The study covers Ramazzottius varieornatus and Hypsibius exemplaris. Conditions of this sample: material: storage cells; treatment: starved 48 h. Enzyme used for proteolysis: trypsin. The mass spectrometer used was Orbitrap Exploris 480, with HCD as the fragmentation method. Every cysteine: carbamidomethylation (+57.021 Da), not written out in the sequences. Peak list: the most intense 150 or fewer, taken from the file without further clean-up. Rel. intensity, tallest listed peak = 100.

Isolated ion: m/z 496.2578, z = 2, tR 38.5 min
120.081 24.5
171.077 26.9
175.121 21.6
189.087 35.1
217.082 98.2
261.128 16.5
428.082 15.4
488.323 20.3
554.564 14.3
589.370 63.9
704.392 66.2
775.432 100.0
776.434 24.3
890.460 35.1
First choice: TDADTTLVR (99%)
Formula: C40H70N12O17 | Precursor error: +2.9 ppm | Bond coverage: 6 of 8 | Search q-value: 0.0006 | Protein match: T-complex protein 1 subunit zeta (BV898_01048, A0A1W0XD17) | Position in protein: 200-208 | Species: Hypsibius exemplaris | Neutral mass: 990.501 Da
Peak annotations: 175.121 (y1), 189.087 (a2), 217.082 (b2), 488.323 (y4), 589.370 (y5), 704.392 (y6), 775.432 (y7), 776.434 (y7 isotope), 890.460 (y8)